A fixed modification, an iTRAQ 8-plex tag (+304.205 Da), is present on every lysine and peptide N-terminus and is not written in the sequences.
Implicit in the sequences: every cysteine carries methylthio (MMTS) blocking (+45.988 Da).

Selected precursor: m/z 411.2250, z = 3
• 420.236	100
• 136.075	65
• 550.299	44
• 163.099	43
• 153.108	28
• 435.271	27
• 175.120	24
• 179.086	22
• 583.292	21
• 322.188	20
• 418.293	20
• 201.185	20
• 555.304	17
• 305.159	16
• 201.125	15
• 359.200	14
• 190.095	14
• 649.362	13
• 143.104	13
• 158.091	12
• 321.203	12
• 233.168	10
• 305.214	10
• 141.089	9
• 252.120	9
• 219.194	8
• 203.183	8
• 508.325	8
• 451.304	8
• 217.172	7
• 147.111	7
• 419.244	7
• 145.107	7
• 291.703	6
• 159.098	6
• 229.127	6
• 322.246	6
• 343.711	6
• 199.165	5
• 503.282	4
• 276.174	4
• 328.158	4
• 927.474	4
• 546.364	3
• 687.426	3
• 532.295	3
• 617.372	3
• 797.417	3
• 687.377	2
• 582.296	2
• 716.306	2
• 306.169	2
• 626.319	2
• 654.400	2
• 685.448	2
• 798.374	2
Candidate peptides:
* DYVDLFR 0.99
Mods: only the fixed ones | Monoisotopic mass: 1230.6551 Da | Bonds covered: 6 of 6 | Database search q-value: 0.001 | Source protein: DNA-dependent protein kinase catalytic subunit (PRKDC, P78527)
Peak assignments:
• 420.236	100 (b(1))
• 136.075	65 (immonium Y)
• 550.299	44 (y(4))
• 163.099	43 (unknown)
• 153.108	28 (unknown)
• 435.271	27 (y(3))
• 175.120	24 (y(1))
• 179.086	22 (unknown)
• 583.292	21 (b(2))
• 322.188	20 (y(2))
• 418.293	20 (unknown)
• 201.185	20 (unknown)
• 555.304	17 (a(2))
• 305.159	16 (y(2)-NH3)
• 201.125	15 (unknown)
• 359.200	14 (unknown)
• 190.095	14 (unknown)
• 649.362	13 (y(5))
• 143.104	13 (unknown)
• 158.091	12 (y(1)-NH3)
• 321.203	12 (unknown)
• 233.168	10 (unknown)
• 305.214	10 (whole tag)
• 141.089	9 (unknown)
• 252.120	9 (unknown)
• 219.194	8 (unknown)
• 203.183	8 (unknown)
• 508.325	8 (unknown)
• 451.304	8 (unknown)
• 217.172	7 (unknown)
• 147.111	7 (unknown)
• 419.244	7 (unknown)
• 145.107	7 (unknown)
• 291.703	6 (unknown)
• 159.098	6 (unknown)
• 229.127	6 (unknown)
• 322.246	6 (unknown)
• 343.711	6 (unknown)
• 199.165	5 (unknown)
• 503.282	4 (unknown)
• 276.174	4 (unknown)
• 328.158	4 (unknown)
• 927.474	4 (unknown)
• 546.364	3 (unknown)
• 687.426	3 (unknown)
• 532.295	3 (y(4)-H2O)
• 617.372	3 (unknown)
• 797.417	3 (unknown)
• 687.377	2 (unknown)
• 582.296	2 (unknown)
• 716.306	2 (unknown)
• 306.169	2 (unknown)
• 626.319	2 (unknown)
• 654.400	2 (unknown)
• 685.448	2 (unknown)
• 798.374	2 (unknown)

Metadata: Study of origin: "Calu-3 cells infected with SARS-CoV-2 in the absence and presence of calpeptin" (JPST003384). The biological material was derived from Homo sapiens. Peptides were produced with trypsin as the protease. What were the spectra measured on? TripleTOF 5600.